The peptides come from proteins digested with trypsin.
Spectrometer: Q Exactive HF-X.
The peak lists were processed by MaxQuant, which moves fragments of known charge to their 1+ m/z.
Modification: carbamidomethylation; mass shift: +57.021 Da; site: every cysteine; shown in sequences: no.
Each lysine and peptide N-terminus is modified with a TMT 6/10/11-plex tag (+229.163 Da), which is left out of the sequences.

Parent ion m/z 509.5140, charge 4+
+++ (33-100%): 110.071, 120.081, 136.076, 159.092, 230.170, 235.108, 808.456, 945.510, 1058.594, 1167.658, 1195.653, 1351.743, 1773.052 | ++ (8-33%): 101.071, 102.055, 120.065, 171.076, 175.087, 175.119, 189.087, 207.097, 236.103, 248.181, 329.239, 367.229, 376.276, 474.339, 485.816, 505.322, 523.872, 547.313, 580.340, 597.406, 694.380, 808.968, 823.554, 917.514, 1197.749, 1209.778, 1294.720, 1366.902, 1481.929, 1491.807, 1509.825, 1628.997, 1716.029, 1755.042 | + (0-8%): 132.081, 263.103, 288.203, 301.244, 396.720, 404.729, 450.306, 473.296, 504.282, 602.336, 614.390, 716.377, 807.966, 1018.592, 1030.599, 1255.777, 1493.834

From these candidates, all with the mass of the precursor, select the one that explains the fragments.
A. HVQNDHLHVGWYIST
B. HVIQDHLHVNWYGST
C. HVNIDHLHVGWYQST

The answer is HVNIDHLHVGWYQST, option C.

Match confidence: 99%
Matched peaks: y1 = 120.07; y2 = 207.10; b1 = 367.23; b3 = 580.34; b5 = 808.46; b5++ = 404.73; b6 = 945.51; b7 = 1058.59; b8 = 1195.65; b9 = 1294.72; b10 = 1351.74; y1-H2O = 102.06; y2-H2O = 189.09; a6 = 917.51; a7 = 1030.60; a8 = 1167.66; Imm-Q = 101.07; Imm-H = 110.07; Imm-Y = 136.08; Imm-W = 159.09; whole tag = 230.17